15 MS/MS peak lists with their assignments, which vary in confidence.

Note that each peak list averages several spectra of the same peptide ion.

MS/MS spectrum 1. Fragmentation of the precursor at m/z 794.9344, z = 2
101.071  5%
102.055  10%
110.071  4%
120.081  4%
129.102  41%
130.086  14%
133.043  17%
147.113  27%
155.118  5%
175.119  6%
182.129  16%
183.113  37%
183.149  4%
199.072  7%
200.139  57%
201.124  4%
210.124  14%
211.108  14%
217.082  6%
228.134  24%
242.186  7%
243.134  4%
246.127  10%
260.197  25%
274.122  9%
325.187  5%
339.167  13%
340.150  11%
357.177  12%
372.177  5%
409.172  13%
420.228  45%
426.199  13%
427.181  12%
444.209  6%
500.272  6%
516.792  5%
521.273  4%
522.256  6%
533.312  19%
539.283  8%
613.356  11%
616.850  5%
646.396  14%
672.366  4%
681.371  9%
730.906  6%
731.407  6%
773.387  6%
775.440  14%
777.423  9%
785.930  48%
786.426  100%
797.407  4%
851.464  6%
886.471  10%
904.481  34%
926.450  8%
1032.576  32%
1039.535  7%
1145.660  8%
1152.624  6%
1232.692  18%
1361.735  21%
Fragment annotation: 101.071: a1; 102.055: imm E; 129.102: y1-H2O; 130.086: y1-NH3; 133.043: imm C(cam); 147.113: y1; 183.113: internal SL-H2O; 199.072: internal ES-H2O; 200.139: a2; 201.124: internal SL; 210.124: b2-H2O; 211.108: b2-NH3; 217.082: internal ES; 228.134: b2; 242.186: y2-H2O; 243.134: internal EL; 246.127: internal LC[Carbamidomethyl]-CO; 260.197: y2; 274.122: internal LC[Carbamidomethyl]; 339.167: b3-H2O; 340.150: b3-NH3; 357.177: b3; 372.177: internal EEL; 420.228: y3; 426.199: b4-H2O; 427.181: b4-NH3; 444.209: b4; 500.272: internal LKEE; 516.792: y8 2+; 533.312: y4; 539.283: b5-H2O; 616.850: y10 2+; 646.396: y5; 672.366: y11-H2O 2+; 681.371: y11 2+; 730.906: y12 2+; 731.407: y12 2+ iso1; 775.440: y6; 785.930: p-H2O 2+; 786.426: p-NH3 2+; 797.407: b7-NH3; 886.471: y7-H2O; 904.481: y7; 926.450: b8-NH3; 1032.576: y8; 1039.535: b9-NH3; 1145.660: y9; 1152.624: b10-NH3; 1232.692: y10; 1361.735: y11
Interpretation: QVESLKEELLC[Carbamidomethyl]LK, 0.99
Elemental formula: C69H121N17O23S; Backbone bonds with an ion: 12 of 12

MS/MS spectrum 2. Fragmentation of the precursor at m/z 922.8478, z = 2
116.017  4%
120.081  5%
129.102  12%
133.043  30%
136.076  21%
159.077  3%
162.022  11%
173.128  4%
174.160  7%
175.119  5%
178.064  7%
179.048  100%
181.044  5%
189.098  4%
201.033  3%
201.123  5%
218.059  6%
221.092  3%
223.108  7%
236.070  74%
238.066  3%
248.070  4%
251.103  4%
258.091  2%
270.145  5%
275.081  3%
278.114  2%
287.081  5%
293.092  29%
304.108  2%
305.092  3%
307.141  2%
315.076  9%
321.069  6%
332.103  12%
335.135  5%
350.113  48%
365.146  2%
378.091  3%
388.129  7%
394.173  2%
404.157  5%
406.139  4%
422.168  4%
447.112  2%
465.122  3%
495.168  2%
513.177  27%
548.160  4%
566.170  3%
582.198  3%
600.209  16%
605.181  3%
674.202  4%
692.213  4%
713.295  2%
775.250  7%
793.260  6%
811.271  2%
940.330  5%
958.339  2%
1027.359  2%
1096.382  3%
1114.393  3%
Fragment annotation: 120.081: imm F; 133.043: imm C(cam); 136.076: imm Y; 159.077: b2; 173.128: internal SL-CO; 179.048: y1; 201.123: internal SL; 218.059: y2-H2O; 221.092: internal YG; 223.108: internal SY-CO; 236.070: y2; 248.070: internal SC[Carbamidomethyl]; 251.103: internal SY; 275.081: y3-H2O; 278.114: internal YGG; 287.081: internal GSC[Carbamidomethyl]-H2O; 293.092: y3; 305.092: internal GSC[Carbamidomethyl]; 321.069: internal C[Carbamidomethyl]C[Carbamidomethyl]; 332.103: y4-H2O; 335.135: internal YGGG; 350.113: y4; 365.146: internal SYGG; 378.091: internal C[Carbamidomethyl]C[Carbamidomethyl]G; 388.129: b4-H2O; 406.139: b4; 465.122: internal GSC[Carbamidomethyl]C[Carbamidomethyl]; 513.177: y5; 548.160: b5-H2O; 566.170: b5; 582.198: y6-H2O; 600.209: y6; 605.181: b6-H2O; 692.213: b7-H2O; 713.295: y7; 793.260: b8-H2O; 811.271: b8; 940.330: b9-H2O; 958.339: b9; 1027.359: b10-H2O; 1114.393: b11-H2O
Interpretation: TGSC[Carbamidomethyl]C[Carbamidomethyl]GSTFSSLSYGGGC[Carbamidomethyl], 0.99
Elemental formula: C72H109N21O30S3; Backbone bonds with an ion: 12 of 17

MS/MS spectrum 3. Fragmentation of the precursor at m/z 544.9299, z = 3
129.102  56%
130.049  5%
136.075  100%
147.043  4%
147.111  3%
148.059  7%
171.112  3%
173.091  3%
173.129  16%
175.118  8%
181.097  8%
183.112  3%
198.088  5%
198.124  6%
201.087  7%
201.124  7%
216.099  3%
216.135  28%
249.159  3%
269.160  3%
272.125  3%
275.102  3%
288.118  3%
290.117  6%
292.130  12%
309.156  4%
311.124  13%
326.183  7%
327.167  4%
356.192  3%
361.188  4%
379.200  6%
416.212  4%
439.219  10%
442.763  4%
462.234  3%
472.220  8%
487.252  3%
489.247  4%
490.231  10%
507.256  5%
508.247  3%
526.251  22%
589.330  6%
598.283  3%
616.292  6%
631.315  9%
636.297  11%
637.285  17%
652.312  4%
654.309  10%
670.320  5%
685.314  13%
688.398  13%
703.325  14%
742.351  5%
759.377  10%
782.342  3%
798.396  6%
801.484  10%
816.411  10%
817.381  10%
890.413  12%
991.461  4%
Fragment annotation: 130.049: y1-H2O; 136.075: imm Y; 148.059: y1; 173.091: internal AE-CO; 173.129: internal SL-CO; 183.112: internal SL-H2O; 198.088: internal QS-H2O; 198.124: b2-H2O; 201.087: internal AE; 201.124: internal SL; 216.099: internal QS; 216.135: b2; 269.160: b3-H2O; 272.125: internal AEA; 288.118: internal AES; 292.130: internal YQ; 311.124: y2; 361.188: internal SKY-H2O; 379.200: internal SKY; 416.212: b4; 439.219: y3; 487.252: b5; 507.256: internal YQSK; 508.247: y4-H2O; 526.251: y4; 598.283: b6-H2O; 616.292: b6; 636.297: y5-H2O; 637.285: y5-NH3; 654.309: y5; 685.314: b7-H2O; 703.325: b7; 798.396: b8-H2O; 816.411: b8
Interpretation: SKAEAESLYQSKYE, 0.99
Elemental formula: C71H109N17O27; Backbone bonds with an ion: 11 of 13

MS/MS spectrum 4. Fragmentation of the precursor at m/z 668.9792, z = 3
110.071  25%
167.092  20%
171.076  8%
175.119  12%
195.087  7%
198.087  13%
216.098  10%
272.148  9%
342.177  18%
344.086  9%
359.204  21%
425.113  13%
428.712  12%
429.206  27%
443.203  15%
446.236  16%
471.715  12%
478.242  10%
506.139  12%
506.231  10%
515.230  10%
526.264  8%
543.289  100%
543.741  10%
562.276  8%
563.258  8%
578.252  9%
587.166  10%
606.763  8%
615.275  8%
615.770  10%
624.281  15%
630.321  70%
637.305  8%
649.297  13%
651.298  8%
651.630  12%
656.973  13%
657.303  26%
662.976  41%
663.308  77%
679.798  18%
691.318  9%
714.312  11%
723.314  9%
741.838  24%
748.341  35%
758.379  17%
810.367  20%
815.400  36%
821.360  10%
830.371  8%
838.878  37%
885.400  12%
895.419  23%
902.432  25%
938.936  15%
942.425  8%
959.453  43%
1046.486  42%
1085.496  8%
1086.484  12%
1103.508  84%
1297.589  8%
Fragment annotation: 110.071: imm H; 167.092: internal GH-CO; 195.087: internal GH; 198.087: b2-H2O; 216.098: b2; 443.203: b9-NH3 2+; 471.715: y10-NH3 2+; 506.231: b5-NH3; 515.230: b11-NH3 2+; 543.741: y12-NH3 2+; 562.276: b6-H2O; 563.258: b6-NH3; 649.297: y14 2+; 662.976: p-H2O 3+; 663.308: p-NH3 3+; 691.318: b7-NH3; 741.838: y16 2+; 810.367: y17 2+; 815.400: y8; 830.371: y18-NH3 2+; 838.878: y18 2+; 885.400: b9-NH3; 895.419: y19 2+; 938.936: y20 2+; 942.425: y10-NH3; 959.453: y10; 1046.486: b11; 1085.496: y12-H2O; 1086.484: y12-NH3; 1103.508: y12; 1297.589: y14
Interpretation: QSLGHGQHGSGSGQSPSPSRG, 0.90
Elemental formula: C79H125N31O31; Backbone bonds with an ion: 9 of 20

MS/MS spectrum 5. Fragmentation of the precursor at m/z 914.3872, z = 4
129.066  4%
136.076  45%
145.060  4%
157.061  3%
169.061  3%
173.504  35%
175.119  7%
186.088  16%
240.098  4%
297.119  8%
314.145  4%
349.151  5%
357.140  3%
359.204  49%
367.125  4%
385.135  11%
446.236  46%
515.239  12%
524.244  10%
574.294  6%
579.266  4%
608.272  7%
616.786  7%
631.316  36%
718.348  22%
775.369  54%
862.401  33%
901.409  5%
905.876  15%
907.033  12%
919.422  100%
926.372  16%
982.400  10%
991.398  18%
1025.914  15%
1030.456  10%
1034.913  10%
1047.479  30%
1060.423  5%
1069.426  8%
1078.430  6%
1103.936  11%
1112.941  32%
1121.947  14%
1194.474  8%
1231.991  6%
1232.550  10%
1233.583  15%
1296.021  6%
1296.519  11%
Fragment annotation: 136.076: imm Y; 145.060: internal GS; 175.119: y1; 186.088: internal GQ; 240.098: b2-H2O; 297.119: b3-H2O; 314.145: internal GQQ; 349.151: internal YGQ; 359.204: y3; 385.135: b4-NH3; 446.236: y4; 515.239: y11-H2O 2+; 524.244: y11 2+; 574.294: y5; 579.266: y12-H2O 2+; 608.272: y13-NH3 2+; 616.786: y13 2+; 631.316: y6; 718.348: y7; 775.369: y8; 862.401: y9; 901.409: y10-H2O; 919.422: y10; 991.398: b21-NH3 2+; 1030.456: y11-NH3; 1034.913: b22-NH3 2+; 1047.479: y11; 1078.430: b23-NH3 2+; 1121.947: b24-NH3 2+; 1231.991: b26-NH3 2+; 1232.550: y13; 1296.021: b27-NH3 2+; 1296.519: b27-NH3 2+ iso1
Interpretation: QEGSSTGQSSSHGQHGSGSSQSSSYGQQGSGSGQSPSR, 0.90
Elemental formula: C139H216N52O65; Backbone bonds with an ion: 11 of 37

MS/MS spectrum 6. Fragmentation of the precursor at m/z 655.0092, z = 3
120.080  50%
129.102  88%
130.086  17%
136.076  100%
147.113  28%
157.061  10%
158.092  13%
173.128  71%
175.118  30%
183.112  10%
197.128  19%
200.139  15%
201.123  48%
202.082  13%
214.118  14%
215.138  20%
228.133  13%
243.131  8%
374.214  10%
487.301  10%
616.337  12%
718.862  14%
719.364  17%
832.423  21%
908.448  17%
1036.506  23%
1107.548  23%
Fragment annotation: 136.076: imm Y; 158.092: y1-NH3; 175.118: y1; 374.214: y3; 487.301: y4; 616.337: y5; 908.448: y7; 1036.506: y8; 1107.548: y9
Interpretation: DSIIAEVKAQYEEIAQR, 0.90
Elemental formula: C85H139N23O30; Backbone bonds with an ion: 7 of 16

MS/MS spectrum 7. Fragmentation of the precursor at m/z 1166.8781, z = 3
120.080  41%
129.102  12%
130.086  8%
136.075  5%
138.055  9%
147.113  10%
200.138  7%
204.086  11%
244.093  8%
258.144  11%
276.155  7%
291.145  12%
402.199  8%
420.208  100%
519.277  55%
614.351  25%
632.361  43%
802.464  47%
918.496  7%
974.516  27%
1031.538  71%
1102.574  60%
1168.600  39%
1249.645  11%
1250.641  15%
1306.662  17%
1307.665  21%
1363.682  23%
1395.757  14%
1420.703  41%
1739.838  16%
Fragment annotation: 120.080: imm F; 129.102: y1-H2O; 130.086: y1-NH3; 136.075: imm Y; 147.113: y1; 244.093: b3-H2O; 258.144: y2-H2O; 276.155: y2; 402.199: y4-H2O; 420.208: y4; 519.277: y5; 614.351: y6-H2O; 632.361: y6; 802.464: y8; 974.516: y10; 1031.538: y11; 1102.574: y12; 1249.645: y13; 1250.641: y13 iso1; 1306.662: y14; 1307.665: y14 iso1; 1363.682: y15; 1420.703: y16
Interpretation: SSSSFGSGFGGGYGGGLGAGLGGGFGGGFAGGDGLLVGSEK, 0.90
Elemental formula: C153H224N42O53; Backbone bonds with an ion: 13 of 40

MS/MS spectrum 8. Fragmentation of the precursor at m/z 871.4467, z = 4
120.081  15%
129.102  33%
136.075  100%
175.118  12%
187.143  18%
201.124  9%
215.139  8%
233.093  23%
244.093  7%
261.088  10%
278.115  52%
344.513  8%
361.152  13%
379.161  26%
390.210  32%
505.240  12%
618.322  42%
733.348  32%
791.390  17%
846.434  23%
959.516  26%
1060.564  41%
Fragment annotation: 136.075: imm Y; 175.118: y1; 187.143: internal TI-CO; 201.124: internal TV; 215.139: internal TI; 244.093: internal DQ; 278.115: internal YN; 361.152: internal YNT-H2O; 379.161: internal YNT; 390.210: y3; 505.240: y4; 618.322: y5; 733.348: y6; 791.390: b13 2+; 846.434: y7; 959.516: y8; 1060.564: y9
Interpretation: YYNTIDDLKDQIVDLTVGNNKTLLDIDNTR, 0.90
Elemental formula: C151H244N40O54; Backbone bonds with an ion: 9 of 29

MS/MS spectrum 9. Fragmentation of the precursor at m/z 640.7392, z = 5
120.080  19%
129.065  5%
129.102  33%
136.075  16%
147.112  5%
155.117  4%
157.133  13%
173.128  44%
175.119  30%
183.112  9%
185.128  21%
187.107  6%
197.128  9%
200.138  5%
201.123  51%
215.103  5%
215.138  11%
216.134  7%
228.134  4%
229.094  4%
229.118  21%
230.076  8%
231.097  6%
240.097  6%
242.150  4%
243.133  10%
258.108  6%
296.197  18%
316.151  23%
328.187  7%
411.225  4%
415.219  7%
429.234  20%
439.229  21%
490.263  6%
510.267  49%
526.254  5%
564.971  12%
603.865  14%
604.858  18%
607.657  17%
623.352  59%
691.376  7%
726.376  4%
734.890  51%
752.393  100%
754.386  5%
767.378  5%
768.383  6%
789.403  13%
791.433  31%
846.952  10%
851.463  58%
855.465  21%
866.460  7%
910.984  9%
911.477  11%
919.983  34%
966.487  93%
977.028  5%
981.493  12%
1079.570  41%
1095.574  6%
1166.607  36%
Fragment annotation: 136.075: imm Y; 157.133: internal LA-CO; 173.128: internal LS-CO; 175.119: y1; 183.112: internal LS-H2O; 185.128: internal LA; 187.107: internal DV-CO; 197.128: internal LT-H2O; 200.138: a2; 201.123: internal LS; 215.103: internal DV; 215.138: internal LT; 228.134: b2; 229.118: internal LD; 240.097: internal QE-H2O; 243.133: internal EL; 258.108: internal QE; 316.151: internal SLD; 328.187: internal LDV; 415.219: internal SLDV; 429.234: internal LSLD; 439.229: y3; 510.267: y4; 623.352: y5; 752.393: y6; 851.463: y7; 966.487: y8; 1079.570: y9; 1166.607: y10
Interpretation: NLARLLC[Carbamidomethyl]EYQELTSTKLSLDVEIATYR, 0.90
Elemental formula: C140H231N37O46S; Backbone bonds with an ion: 10 of 26

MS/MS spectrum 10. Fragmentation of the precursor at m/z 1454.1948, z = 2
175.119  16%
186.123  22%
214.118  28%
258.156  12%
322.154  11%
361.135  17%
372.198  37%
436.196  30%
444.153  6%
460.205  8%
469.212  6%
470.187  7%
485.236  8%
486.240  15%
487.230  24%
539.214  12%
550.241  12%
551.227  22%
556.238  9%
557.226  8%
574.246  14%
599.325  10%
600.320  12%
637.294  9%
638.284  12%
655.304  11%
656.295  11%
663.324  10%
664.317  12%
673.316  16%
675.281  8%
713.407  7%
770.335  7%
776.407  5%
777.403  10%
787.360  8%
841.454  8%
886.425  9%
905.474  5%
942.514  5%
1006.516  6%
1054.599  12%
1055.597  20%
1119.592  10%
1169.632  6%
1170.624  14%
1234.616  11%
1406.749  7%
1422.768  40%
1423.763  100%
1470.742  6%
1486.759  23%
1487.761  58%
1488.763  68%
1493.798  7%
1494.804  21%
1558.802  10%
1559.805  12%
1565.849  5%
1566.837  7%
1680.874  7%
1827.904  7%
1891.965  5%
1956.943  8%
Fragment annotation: 175.119: y1; 258.156: y2-CH4SO; 322.154: y2; 487.230: y4-CH4SO; 551.227: y4; 664.317: y5; 777.403: y6; 905.474: y7; 1006.516: y8; 1119.592: y9; 1234.616: y10
Interpretation: QGSSGGEVTVEMNAAPGTDLTKLLNDM[Oxidation]R, 0.90
Elemental formula: C118H199N35O46S2; Backbone bonds with an ion: 9 of 27

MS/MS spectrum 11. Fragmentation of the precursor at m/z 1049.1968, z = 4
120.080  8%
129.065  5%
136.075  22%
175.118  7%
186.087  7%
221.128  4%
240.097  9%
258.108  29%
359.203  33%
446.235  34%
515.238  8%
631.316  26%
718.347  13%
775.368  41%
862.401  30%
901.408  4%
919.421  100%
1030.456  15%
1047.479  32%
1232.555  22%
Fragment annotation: 129.065: internal GA; 136.075: imm Y; 175.118: y1; 186.087: internal GQ; 359.203: y3; 446.235: y4; 515.238: y11-H2O 2+; 631.316: y6; 718.347: y7; 775.368: y8; 862.401: y9; 901.408: y10-H2O; 919.421: y10; 1030.456: y11-NH3; 1047.479: y11; 1232.555: y13
Interpretation: SSSC[Carbamidomethyl]GQHGATSGQSSSHGQHGSGSSQSSRYGQQGSGSGQSPSR, 0.60

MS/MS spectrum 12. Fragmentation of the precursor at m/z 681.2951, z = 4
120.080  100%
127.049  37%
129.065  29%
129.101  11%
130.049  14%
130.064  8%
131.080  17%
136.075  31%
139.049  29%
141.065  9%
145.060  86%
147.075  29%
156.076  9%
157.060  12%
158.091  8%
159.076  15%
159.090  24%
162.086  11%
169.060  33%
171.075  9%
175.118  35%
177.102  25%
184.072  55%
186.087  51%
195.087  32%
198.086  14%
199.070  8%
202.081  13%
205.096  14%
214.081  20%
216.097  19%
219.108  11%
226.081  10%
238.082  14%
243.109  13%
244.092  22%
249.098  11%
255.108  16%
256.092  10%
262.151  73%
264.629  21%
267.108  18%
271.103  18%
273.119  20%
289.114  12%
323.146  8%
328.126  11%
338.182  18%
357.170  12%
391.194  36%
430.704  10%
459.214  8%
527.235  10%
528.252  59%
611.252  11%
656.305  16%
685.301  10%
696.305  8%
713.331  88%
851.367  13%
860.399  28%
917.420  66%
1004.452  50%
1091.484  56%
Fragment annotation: 120.080: imm F; 127.049: b2-H2O; 129.065: internal AG; 131.080: internal SA-CO; 141.065: internal SA-H2O; 145.060: b2; 158.091: y1-NH3; 159.076: internal SA; 175.118: y1; 177.102: internal GF-CO; 184.072: b3-H2O; 186.087: internal GQ; 195.087: internal HG; 198.086: internal QS-H2O; 202.081: b3; 205.096: internal GF; 216.097: internal QS; 249.098: internal HE-H2O; 255.108: internal SGQ-H2O; 262.151: y2; 264.629: y4 2+; 267.108: internal HE; 271.103: b4-H2O; 273.119: internal SGQ; 289.114: b4; 323.146: internal GQH; 328.126: b5-H2O; 357.170: y6 2+; 391.194: y3; 430.704: y7 2+; 459.214: y8 2+; 528.252: y4; 656.305: y5; 696.305: y6-NH3; 713.331: y6; 851.367: y17 2+; 860.399: y7; 917.420: y8; 1004.452: y9; 1091.484: y10
Interpretation: GSGSGQSAGFGQHGSGSGQSSGFGQHESR, 0.99
Elemental formula: C108H160N40O44; Backbone bonds with an ion: 14 of 28

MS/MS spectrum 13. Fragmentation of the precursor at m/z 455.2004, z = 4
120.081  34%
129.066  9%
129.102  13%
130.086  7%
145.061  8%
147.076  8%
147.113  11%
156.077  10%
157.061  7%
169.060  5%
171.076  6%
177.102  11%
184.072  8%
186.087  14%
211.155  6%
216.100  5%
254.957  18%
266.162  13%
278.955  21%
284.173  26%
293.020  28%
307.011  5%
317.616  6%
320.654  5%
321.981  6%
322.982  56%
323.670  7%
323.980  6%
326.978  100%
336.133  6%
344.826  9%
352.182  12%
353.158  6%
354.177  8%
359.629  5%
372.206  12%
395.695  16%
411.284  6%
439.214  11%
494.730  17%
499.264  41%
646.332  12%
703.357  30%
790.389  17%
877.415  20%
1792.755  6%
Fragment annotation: 120.081: imm F; 129.102: y1-H2O; 130.086: y1-NH3; 147.113: y1; 266.162: y2-H2O; 284.173: y2; 323.670: y5 2+; 352.182: y6 2+; 353.158: internal SQH; 395.695: y7 2+; 439.214: y8 2+; 494.730: y9-NH3 2+; 499.264: y4; 646.332: y5; 703.357: y6; 790.389: y7; 877.415: y8
Interpretation: NDTHGSGSGQSSGFSQHK, 0.90
Elemental formula: C72H108N26O30; Backbone bonds with an ion: 7 of 17

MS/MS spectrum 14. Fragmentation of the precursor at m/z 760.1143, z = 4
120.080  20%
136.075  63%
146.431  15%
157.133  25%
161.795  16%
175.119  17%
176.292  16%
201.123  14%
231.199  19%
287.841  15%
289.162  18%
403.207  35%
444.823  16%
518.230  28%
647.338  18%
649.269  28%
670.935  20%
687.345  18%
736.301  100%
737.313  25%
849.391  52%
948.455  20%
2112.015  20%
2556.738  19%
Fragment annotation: 136.075: imm Y; 175.119: y1; 201.123: internal LS; 289.162: y2; 403.207: y3; 518.230: y4; 649.269: y5; 736.301: y6; 737.313: y6 iso1; 849.391: y7; 948.455: y8
Interpretation: LYEM[Oxidation]ELSQVQTHVSNTNVVLSMDNNR, 0.90
Elemental formula: C126H205N37O46S2; Backbone bonds with an ion: 8 of 25

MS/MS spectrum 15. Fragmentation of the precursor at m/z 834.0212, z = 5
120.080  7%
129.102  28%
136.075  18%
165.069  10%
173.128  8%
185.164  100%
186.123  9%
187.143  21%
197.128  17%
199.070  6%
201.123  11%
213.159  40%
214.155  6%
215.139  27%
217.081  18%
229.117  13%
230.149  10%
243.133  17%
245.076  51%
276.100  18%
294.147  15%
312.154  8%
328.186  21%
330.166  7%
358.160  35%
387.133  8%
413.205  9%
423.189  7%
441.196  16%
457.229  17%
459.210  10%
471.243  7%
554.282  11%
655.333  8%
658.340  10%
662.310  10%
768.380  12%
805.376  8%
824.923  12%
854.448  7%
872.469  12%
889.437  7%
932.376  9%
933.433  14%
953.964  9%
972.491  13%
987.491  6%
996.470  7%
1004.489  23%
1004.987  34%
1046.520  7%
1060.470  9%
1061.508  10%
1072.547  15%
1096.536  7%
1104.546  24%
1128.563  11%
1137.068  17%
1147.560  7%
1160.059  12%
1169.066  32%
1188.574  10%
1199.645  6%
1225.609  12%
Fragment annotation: 129.102: y1-H2O; 136.075: imm Y; 173.128: internal SL-CO; 185.164: a2; 187.143: internal LT-CO; 197.128: internal LT-H2O; 199.070: internal ES-H2O; 201.123: internal SL; 213.159: b2; 215.139: internal LT; 217.081: internal ES; 229.117: internal LD; 230.149: y2-CH4SO; 243.133: internal EL; 245.076: internal DE; 276.100: internal M[Oxidation]Q; 294.147: y2; 312.154: internal IES-H2O; 328.186: b3; 330.166: internal IES; 358.160: internal LDE; 423.189: y3; 457.229: b4; 459.210: internal DELT; 471.243: internal LDEL; 768.380: y12 2+; 824.923: y13 2+; 889.437: y14 2+; 932.376: y7; 953.964: y15 2+; 972.491: y16-CH4SO 2+; 996.470: y8-CH4SO; 1004.489: y16 2+; 1004.987: y16 2+ iso1; 1060.470: y8; 1072.547: y18-CH4SO 2+; 1104.546: y18 2+; 1137.068: y19-CH4SO 2+; 1160.059: y19-H2O 2+; 1169.066: y19 2+; 1188.574: y9; 1199.645: b11; 1225.609: y20 2+
Interpretation: VLDELTLTKADLEM[Oxidation]QIESLTEELAYLKKNHEEEM[Oxidation]K, 0.99
Elemental formula: C180H297N43O65S2; Backbone bonds with an ion: 17 of 34

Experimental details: The sample material stems from Homo sapiens. The experiment used HCD for fragmentation.